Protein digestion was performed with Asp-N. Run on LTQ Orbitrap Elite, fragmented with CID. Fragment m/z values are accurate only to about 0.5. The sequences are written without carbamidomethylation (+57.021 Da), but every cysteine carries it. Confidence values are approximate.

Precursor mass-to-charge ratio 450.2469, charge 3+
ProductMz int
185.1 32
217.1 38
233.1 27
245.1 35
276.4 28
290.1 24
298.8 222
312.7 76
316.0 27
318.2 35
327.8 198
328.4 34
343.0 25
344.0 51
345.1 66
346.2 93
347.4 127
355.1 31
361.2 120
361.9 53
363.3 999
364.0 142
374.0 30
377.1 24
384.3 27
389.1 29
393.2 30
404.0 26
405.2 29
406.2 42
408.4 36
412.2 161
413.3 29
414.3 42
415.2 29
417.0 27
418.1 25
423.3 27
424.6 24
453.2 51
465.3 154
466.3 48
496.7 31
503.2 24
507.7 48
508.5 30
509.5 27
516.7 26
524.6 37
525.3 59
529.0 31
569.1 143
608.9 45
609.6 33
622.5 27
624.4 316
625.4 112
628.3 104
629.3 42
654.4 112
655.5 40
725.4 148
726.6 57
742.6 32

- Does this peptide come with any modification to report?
  No modification to report.

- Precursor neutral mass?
  A neutral mass of 1347.719 Da follows from (m/z − 1.00728) × 3.

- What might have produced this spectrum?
  DPAKLVPYFKNG [confident]

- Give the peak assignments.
  a2 (185.1), y3 (318.2), b7++ (361.2), y6++ (363.3), b4 (412.2), b4 13C (413.3), y4 (465.3), y4 13C (466.3), b5 (525.3), y10++ (569.1), b6 (624.4), b6 13C (625.4), y5 (628.3), y5 13C (629.3), y6 (725.4), y6 13C (726.6)

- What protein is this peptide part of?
  Acetyl-CoA hydrolase (ach1, Q9UUJ9), residues 21 to 32.